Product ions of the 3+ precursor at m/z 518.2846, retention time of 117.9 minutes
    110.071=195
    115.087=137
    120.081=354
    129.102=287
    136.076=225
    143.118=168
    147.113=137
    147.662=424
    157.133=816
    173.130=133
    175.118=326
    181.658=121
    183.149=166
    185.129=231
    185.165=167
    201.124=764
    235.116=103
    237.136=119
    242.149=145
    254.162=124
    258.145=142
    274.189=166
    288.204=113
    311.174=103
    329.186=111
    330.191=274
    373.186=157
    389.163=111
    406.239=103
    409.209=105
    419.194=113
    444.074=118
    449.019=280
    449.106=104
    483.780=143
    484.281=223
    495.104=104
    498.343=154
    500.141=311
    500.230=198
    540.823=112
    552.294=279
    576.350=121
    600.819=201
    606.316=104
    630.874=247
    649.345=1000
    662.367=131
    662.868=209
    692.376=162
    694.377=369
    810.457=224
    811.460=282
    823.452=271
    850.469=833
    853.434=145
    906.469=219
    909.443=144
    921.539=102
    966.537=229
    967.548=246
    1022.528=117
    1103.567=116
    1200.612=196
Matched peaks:
| m/z | ion |
|---|---|
| 147.113 | y1 +K |
| 552.294 | y4 +YLE |
| 853.434 | y7 +TAE |
| 1103.567 | y9 +HL |
| 1200.612 | y10 +P |
| 600.819 | y10++ |
| 649.345 | y11++ +P |
| 129.102 | y1-H2O |
| 258.145 | y2-H2O |
| 115.087 | a2 |
| 110.071 | imm(H) |
| 136.076 | imm(Y) |
Peptide call: AALPPHLTAEYLEK (confidence 0.90)
Mods: none
Species: Mycobacterium tuberculosis
Measured neutral mass: 1551.832 Da
Residues whose order the peaks leave open: A1-L3, H6-L7, T8-E10, Y11-E13

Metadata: The sample under study is from Mycobacterium tuberculosis H37Rv. The protease here was trypsin. Note that the instrument was Orbitrap Eclipse.